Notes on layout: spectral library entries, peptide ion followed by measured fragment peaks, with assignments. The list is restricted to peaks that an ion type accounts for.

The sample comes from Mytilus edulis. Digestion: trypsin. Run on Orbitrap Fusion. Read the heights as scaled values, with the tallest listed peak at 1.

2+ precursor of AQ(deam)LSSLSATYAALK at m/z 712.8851
[129.103, 0.03] "y(1)-H2O"
[130.087, 0.03] "y(1)-NH3"
[147.114, 0.07] "y(1)"
[173.093, 0.42] "a(2)"
[173.129, 0.10] "int. LS-CO"
[183.077, 0.03] "b(2)-H2O"
[201.088, 0.90] "b(2)"
[201.124, 0.15] "int. LS"
[215.141, 0.03] "int. Q(deam)L-CO"
[243.136, 0.03] "int. Q(deam)L"
[260.199, 0.10] "y(2)"
[270.147, 0.14] "int. LSS-H2O"
[288.158, 0.04] "int. LSS"
[314.174, 0.24] "b(3)"
[331.237, 0.15] "y(3)"
[336.158, 0.03] "int. ATY"
[383.195, 0.09] "b(4)-H2O"
[401.206, 0.09] "b(4)"
[402.275, 0.16] "y(4)"
[407.195, 0.05] "int. ATYA"
[470.228, 0.08] "b(5)-H2O"
[488.241, 0.04] "b(5)"
[503.787, 0.09] "y(10)-H2O(2+)"
[565.339, 0.13] "y(5)"
[583.313, 0.04] "b(6)-H2O"
[666.387, 0.21] "y(6)"
[737.425, 0.32] "y(7)"
[806.445, 0.05] "y(8)-H2O"
[824.457, 1.00] "y(8)"
[937.542, 0.37] "y(9)"
[1006.562, 0.05] "y(10)-H2O"
[1024.574, 0.55] "y(10)"
[1093.592, 0.07] "y(11)-H2O"
[1111.606, 0.77] "y(11)"
[1224.690, 0.24] "y(12)"
Match confidence: very strong